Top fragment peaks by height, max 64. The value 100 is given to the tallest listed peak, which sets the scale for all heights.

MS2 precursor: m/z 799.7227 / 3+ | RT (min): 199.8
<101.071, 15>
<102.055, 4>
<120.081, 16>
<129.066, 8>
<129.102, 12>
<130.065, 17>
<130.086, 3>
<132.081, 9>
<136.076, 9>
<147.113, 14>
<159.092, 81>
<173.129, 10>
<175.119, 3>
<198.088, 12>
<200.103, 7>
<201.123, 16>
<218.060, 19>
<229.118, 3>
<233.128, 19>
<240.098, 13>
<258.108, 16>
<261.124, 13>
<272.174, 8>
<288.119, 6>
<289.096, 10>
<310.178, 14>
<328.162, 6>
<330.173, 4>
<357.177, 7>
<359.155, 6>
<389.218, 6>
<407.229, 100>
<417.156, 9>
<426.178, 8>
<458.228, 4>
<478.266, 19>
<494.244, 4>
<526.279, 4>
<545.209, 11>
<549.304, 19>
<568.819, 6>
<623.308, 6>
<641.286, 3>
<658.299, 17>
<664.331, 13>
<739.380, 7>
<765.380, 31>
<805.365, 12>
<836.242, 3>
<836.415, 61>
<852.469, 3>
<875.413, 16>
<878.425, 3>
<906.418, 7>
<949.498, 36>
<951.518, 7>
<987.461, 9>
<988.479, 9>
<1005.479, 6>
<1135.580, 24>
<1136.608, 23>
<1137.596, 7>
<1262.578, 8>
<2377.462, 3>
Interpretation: GC(cam)AQQLFTVEQWLATDAAPYK
Probability: 99%
Modified residues: carbamidomethylation on C2; Monoisotopic mass: 2396.1471 Da; Mass error: -0.3 ppm; Share of listed intensity explained: 81%; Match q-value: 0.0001
Fragment matches: [(101.071, "imm(Q)"), (102.055, "imm(E)"), (120.081, "imm(F)"), (129.102, "y1-H2O"), (130.086, "y1-NH3"), (136.076, "imm(Y)"), (147.113, "y1"), (159.092, "imm(W)"), (173.129, "internal-TV-CO"), (200.103, "internal-AQ"), (201.123, "internal-TV"), (218.060, "b2"), (229.118, "internal-VE"), (233.128, "internal-PY-CO"), (240.098, "internal-EQ-H2O"), (258.108, "internal-EQ"), (261.124, "internal-PY"), (288.119, "internal-ATD"), (289.096, "b3"), (310.178, "y2"), (328.162, "internal-AQQ"), (357.177, "internal-VEQ"), (359.155, "internal-ATDA"), (389.218, "y3-H2O"), (407.229, "y3"), (417.156, "b4"), (458.228, "internal-TVEQ"), (478.266, "y4"), (545.209, "b5"), (549.304, "y5"), (658.299, "b6"), (664.331, "y6"), (765.380, "y7"), (805.365, "b7"), (836.415, "y8"), (878.425, "a8"), (906.418, "b8"), (949.498, "y9"), (987.461, "b9-H2O"), (1005.479, "b9"), (1135.580, "y10"), (1262.578, "b11")]

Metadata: The proteins were cleaved with trypsin. Measured on Q Exactive.